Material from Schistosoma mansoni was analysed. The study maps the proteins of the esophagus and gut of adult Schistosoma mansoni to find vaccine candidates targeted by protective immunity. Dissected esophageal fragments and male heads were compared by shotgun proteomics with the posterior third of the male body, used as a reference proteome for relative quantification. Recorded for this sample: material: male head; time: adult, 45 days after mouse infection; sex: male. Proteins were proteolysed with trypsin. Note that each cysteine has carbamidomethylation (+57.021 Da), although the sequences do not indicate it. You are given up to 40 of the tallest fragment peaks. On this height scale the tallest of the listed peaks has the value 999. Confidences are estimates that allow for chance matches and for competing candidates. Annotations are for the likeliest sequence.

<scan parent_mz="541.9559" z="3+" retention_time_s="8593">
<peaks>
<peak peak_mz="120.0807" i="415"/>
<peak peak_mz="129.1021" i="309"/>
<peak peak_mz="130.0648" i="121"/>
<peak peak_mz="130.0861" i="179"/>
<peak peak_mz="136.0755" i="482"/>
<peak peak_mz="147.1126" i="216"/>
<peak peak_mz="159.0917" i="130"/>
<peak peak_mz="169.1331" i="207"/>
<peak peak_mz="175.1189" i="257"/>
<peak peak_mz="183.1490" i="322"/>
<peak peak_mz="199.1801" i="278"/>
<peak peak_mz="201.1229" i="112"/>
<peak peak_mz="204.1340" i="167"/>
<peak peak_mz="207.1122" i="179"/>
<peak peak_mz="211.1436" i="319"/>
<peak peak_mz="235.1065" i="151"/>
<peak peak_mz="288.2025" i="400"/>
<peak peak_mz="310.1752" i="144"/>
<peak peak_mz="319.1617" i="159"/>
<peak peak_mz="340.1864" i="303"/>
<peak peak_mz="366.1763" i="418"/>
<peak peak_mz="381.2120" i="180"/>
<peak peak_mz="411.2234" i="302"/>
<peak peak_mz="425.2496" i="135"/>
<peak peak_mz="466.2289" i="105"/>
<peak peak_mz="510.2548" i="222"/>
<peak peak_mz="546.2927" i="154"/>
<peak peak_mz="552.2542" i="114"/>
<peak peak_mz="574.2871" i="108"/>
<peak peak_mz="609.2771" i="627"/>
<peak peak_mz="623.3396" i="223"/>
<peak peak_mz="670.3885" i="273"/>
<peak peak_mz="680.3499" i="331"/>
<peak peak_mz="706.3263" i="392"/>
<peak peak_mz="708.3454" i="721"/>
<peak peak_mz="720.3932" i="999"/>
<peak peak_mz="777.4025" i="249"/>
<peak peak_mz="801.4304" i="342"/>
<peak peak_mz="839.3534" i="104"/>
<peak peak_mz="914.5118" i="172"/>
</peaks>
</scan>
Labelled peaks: 720.39 -> y6 | 708.35 -> b6 | 609.28 -> b5 | 136.08 -> Imm-Y | 366.18 -> b3 | 680.35 -> a6 | 183.15 -> internal-PL-CO | 211.14 -> internal-PL | 129.10 -> y1-H2O | 340.19 -> internal-PLE | 411.22 -> internal-PLEA | 623.34 -> y5 | 510.25 -> y4 | 147.11 -> y1 | 381.21 -> y3 | 207.11 -> internal-AY-CO | 130.09 -> y1-NH3 | 235.11 -> internal-AY | 310.18 -> y2 | 159.09 -> Imm-W | 552.25 -> b4 | 201.12 -> a2 | 574.29 -> internal-PLEAY
Rank 1: DLHWGVPVPLEAYK (confidence 0.99)
Mods: none | Chemical formula: C78H114N18O20 | Share of listed intensity explained: 64% | Cleavages seen: 10 of 13 | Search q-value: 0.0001 | Measured neutral mass: 1622.846 Da | Stretches of unproven order: D1-H3, P7-V8